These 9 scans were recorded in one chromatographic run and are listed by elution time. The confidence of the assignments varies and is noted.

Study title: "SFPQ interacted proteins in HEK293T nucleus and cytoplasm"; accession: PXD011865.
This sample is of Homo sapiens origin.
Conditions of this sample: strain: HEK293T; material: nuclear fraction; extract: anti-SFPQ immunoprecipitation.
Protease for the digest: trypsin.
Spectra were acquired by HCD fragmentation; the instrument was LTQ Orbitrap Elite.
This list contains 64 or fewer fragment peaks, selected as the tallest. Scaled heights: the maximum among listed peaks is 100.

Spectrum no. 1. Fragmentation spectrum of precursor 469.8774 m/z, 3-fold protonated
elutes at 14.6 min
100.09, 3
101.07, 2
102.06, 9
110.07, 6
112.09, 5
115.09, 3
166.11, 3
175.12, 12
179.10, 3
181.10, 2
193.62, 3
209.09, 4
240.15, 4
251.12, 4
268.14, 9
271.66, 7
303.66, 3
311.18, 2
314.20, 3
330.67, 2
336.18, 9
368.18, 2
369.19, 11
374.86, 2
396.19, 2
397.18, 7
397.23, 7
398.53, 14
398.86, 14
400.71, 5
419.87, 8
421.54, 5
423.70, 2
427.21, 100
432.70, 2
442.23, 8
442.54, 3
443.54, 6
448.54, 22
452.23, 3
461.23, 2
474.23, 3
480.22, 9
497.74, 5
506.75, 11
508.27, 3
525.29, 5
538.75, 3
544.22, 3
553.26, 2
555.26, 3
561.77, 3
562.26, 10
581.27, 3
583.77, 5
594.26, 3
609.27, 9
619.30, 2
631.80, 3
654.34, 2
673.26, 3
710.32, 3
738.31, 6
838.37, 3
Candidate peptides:
- (pyro)-QREM(ox)EEQM(ox)RR (prob. 99%)
Fragment assignments: 448.54 -> precursor-CH4SO^3, 175.12 -> y1, 369.19 -> a3, 336.18 -> y5-CH4SO^2, 480.22 -> b4-CH4SO, 268.14 -> b2, 102.06 -> immonium E, 609.27 -> b5-CH4SO, 271.66 -> y4-CH4SO^2, 397.18 -> b3, 738.31 -> b6-CH4SO, 400.71 -> y6-CH4SO^2, 112.09 -> immonium R-NH3, 251.12 -> b2-NH3, 240.15 -> a2, 166.11 -> y2^2, 544.22 -> b4, 314.20 -> y2-NH3, 673.26 -> b5, 303.66 -> y4^2, 101.07 -> immonium Q, 461.23 -> y3-NH3, 368.18 -> y5^2, 423.70 -> y6-H2O^2, 432.70 -> y6^2

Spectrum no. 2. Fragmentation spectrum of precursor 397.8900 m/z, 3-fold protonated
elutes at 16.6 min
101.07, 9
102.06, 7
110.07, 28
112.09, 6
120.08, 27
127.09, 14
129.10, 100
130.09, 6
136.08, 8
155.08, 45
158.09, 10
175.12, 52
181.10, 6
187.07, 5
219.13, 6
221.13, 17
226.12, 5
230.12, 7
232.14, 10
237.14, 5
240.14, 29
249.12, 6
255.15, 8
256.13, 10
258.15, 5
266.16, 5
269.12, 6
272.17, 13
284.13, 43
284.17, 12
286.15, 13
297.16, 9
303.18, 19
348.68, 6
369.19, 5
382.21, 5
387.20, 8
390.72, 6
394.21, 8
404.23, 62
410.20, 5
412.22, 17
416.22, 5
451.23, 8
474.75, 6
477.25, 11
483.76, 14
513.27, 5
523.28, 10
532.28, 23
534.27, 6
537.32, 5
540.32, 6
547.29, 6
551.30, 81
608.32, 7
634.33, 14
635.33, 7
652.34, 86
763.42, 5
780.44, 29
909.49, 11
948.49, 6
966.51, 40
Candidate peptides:
- KPGEKTFTQR (prob. 99%)
Fragment assignments: 652.34 -> y5, 551.30 -> y4, 404.23 -> y3, 175.12 -> y1, 155.08 -> PG internal, 284.13 -> PGE internal, 966.51 -> y8, 780.44 -> y6, 240.14 -> EK-H2O internal, 120.08 -> immonium F, 532.28 -> y9^2, 303.18 -> y2, 412.22 -> b4, 221.13 -> TF-CO internal, 127.09 -> PG-CO internal, 483.76 -> y8^2, 634.33 -> y5-H2O, 286.15 -> y2-NH3, 909.49 -> y7, 158.09 -> y1-NH3, 101.07 -> immonium Q, 387.20 -> y3-NH3, 394.21 -> b4-H2O, 102.06 -> immonium E, 230.12 -> TQ internal, 534.27 -> y4-NH3, 948.49 -> y8-H2O, 540.32 -> b5, 390.72 -> y6^2, 112.09 -> immonium R-NH3, 249.12 -> TF internal, 474.75 -> y8-H2O^2, 416.22 -> GEKT internal, 382.21 -> y6-NH3^2, 513.27 -> PGEKT internal, 258.15 -> EK internal, 187.07 -> GE internal

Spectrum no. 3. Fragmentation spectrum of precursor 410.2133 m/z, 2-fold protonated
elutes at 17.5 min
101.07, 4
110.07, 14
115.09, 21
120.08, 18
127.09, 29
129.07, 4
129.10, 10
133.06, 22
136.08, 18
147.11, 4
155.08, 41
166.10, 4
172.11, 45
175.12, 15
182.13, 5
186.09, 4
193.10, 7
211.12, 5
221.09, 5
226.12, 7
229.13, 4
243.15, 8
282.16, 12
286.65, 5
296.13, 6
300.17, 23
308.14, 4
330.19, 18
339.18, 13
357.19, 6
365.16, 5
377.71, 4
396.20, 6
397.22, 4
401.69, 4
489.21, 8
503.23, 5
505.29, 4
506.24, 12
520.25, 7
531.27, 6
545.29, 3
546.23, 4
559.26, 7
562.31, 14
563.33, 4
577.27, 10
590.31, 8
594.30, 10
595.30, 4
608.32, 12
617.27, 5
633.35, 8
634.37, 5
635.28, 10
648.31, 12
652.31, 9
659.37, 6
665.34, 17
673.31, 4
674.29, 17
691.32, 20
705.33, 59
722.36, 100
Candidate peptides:
- KNGTM(ox)PR (prob. 95%)
Fragment assignments: 300.17 -> b3, 691.32 -> y6, 674.29 -> y6-NH3, 175.12 -> y1, 282.16 -> b3-H2O, 577.27 -> y5, 243.15 -> b2, 226.12 -> b2-NH3, 559.26 -> y5-H2O, 520.25 -> y4, 503.23 -> y4-NH3, 401.69 -> precursor-NH3^2, 673.31 -> y6-H2O

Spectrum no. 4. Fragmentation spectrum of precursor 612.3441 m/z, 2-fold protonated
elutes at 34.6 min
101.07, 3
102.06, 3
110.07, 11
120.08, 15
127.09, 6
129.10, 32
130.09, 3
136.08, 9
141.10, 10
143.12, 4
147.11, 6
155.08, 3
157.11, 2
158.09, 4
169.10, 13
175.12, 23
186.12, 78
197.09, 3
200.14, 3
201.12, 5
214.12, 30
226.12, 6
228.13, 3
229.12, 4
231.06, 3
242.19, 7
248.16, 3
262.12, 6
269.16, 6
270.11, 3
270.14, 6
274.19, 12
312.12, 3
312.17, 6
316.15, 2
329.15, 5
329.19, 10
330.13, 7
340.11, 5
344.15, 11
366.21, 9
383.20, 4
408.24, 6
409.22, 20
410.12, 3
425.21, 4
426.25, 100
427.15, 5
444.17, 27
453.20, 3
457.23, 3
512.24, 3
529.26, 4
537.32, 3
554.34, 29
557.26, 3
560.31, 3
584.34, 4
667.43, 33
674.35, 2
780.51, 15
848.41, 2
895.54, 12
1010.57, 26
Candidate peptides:
- NVDDILKPPGR (prob. 99%)
Fragment assignments: 426.25 -> y4, 186.12 -> a2, 667.43 -> y6, 214.12 -> b2, 554.34 -> y5, 444.17 -> b4, 1010.57 -> y9, 175.12 -> y1, 409.22 -> y4-NH3, 780.51 -> y7, 895.54 -> y8, 344.15 -> DDI internal, 329.19 -> y3, 330.13 -> VDD internal, 242.19 -> LK internal, 408.24 -> y4-H2O, 269.16 -> y5-NH3^2, 127.09 -> PG-CO internal, 312.17 -> y3-NH3, 201.12 -> DI-CO internal, 329.15 -> b3, 427.15 -> b4-NH3, 158.09 -> y1-NH3, 529.26 -> a5, 229.12 -> DI internal, 197.09 -> b2-NH3, 557.26 -> b5, 155.08 -> PG internal, 231.06 -> DD internal, 312.12 -> b3-NH3, 457.23 -> DDIL internal, 537.32 -> y5-NH3, 157.11 -> y1-H2O

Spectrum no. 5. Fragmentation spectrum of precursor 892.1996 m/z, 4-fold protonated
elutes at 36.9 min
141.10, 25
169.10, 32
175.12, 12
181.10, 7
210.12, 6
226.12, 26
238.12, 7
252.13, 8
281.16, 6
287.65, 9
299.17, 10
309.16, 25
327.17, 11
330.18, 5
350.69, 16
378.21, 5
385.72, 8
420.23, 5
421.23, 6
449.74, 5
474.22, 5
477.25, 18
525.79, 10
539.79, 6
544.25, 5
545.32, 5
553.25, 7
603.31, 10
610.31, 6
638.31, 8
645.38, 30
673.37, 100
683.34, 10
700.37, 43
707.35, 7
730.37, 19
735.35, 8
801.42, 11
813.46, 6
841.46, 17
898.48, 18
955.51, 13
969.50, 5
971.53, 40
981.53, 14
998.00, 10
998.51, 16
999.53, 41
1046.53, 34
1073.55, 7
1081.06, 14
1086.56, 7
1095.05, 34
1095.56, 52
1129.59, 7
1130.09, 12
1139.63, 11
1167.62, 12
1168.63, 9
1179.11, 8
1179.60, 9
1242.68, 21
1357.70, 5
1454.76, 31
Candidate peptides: not identified

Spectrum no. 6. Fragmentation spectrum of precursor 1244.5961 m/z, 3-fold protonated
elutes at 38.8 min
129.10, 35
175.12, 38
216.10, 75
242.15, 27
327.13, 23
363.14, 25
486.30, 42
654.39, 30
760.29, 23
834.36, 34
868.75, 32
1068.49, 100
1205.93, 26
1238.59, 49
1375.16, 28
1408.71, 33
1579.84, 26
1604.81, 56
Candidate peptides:
- TGGM(ox)EGGTAVATSSLTADNDFKPVGIGLPHSENNQDK (prob. 60%)
- another sequence or form (prob. 40%)
Fragment assignments: 1068.49 -> y9, 216.10 -> b3, 1604.81 -> y15, 1238.59 -> y11, 129.10 -> y1-H2O, 834.36 -> y7, 1408.71 -> y13, 242.15 -> AVA internal, 363.14 -> b4, 760.29 -> b9-H2O

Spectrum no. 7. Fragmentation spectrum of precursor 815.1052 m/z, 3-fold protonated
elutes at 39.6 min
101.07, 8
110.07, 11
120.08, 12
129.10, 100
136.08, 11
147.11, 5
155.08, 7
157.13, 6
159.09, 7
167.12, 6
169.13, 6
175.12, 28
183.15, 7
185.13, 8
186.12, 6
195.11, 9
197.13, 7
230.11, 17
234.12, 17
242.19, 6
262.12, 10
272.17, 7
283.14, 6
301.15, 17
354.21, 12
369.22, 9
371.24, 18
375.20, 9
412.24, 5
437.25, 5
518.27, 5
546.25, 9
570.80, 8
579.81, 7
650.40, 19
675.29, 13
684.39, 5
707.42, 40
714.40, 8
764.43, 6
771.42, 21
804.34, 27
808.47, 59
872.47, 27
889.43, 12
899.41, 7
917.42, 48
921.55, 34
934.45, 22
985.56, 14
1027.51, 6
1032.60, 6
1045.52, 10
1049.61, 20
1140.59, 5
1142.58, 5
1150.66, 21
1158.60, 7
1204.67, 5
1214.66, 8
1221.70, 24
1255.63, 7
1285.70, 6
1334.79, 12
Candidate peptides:
- KGDSSAEELKLATQLTGPVM(ox)PVR (prob. 99%)
Fragment assignments: 808.47 -> y8-CH4SO, 917.42 -> b9, 707.42 -> y7-CH4SO, 921.55 -> y9-CH4SO, 175.12 -> y1, 872.47 -> y8, 804.34 -> b8, 1221.70 -> y12-CH4SO, 771.42 -> y7, 1150.66 -> y11-CH4SO, 1049.61 -> y10-CH4SO, 650.40 -> y6-CH4SO, 371.24 -> y3, 301.15 -> b3, 985.56 -> y9, 675.29 -> b7, 1334.79 -> y13-CH4SO, 354.21 -> y3-NH3, 889.43 -> a9, 1045.52 -> b10, 546.25 -> b6, 101.07 -> immonium Q, 714.40 -> y6, 570.80 -> b11-H2O^2, 1214.66 -> y11, 899.41 -> b9-H2O, 1158.60 -> b11, 579.81 -> b11^2, 283.14 -> b3-H2O, 186.12 -> b2, 1027.51 -> b10-H2O, 1285.70 -> y12, 518.27 -> y4, 1140.59 -> b11-H2O

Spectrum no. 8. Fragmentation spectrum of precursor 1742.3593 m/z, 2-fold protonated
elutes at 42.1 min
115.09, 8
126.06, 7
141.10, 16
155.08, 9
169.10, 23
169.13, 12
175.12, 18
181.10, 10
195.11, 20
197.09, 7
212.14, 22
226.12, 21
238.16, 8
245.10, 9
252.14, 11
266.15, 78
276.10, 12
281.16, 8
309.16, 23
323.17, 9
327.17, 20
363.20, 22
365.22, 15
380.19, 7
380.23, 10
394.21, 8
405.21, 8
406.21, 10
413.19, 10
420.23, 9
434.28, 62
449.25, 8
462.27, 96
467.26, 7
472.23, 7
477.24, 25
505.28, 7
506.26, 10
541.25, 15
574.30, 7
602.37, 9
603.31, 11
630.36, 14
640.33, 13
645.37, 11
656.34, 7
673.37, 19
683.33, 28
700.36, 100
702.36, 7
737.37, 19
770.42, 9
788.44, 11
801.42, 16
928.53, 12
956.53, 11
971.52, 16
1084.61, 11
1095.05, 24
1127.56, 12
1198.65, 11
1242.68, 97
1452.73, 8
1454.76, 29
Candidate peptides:
- GAM(ox)PPAPVPAGTPAPPGPATMM(ox)PDGTLGLTPPTTER (prob. 45%)
- GAM(ox)PPAPVPAGTPAPPGPATM(ox)MPDGTLGLTPPTTER (prob. 40%)
Same sequence; the site is what is uncertain.
Fragment assignments, taking the likeliest candidate: 700.36 -> y6, 1242.68 -> y12, 462.27 -> PPAPV internal, 266.15 -> PPA internal, 1454.76 -> y14, 683.33 -> y6-NH3, 309.16 -> b4-CH4SO, 363.20 -> PPAP internal, 226.12 -> PAG internal, 327.17 -> PAGT internal, 737.37 -> b8, 673.37 -> b8-CH4SO, 175.12 -> y1, 971.52 -> y9, 801.42 -> y7, 365.22 -> PAPV internal, 541.25 -> b6, 276.10 -> b3, 603.31 -> y5, 1084.61 -> y10, 252.14 -> PPG internal, 406.21 -> b5-CH4SO, 506.26 -> y4, 413.19 -> AM(ox)PP internal, 323.17 -> APPG internal, 770.42 -> b9-CH4SO, 420.23 -> PAPPG internal, 405.21 -> y3, 574.30 -> b7-CH4SO

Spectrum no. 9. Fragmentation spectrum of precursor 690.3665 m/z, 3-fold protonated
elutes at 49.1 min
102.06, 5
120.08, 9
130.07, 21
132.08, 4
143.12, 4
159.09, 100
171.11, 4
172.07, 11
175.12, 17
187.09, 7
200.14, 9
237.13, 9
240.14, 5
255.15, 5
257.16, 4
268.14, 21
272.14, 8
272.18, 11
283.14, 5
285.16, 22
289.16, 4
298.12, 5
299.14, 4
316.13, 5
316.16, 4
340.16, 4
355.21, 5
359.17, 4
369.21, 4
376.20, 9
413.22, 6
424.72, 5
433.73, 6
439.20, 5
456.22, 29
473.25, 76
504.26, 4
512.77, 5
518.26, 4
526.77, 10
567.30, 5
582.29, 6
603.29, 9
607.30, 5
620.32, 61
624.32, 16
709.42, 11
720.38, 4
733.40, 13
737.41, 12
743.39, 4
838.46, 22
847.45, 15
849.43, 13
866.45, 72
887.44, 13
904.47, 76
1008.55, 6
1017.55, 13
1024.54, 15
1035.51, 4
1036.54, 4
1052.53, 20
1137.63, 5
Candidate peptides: unassigned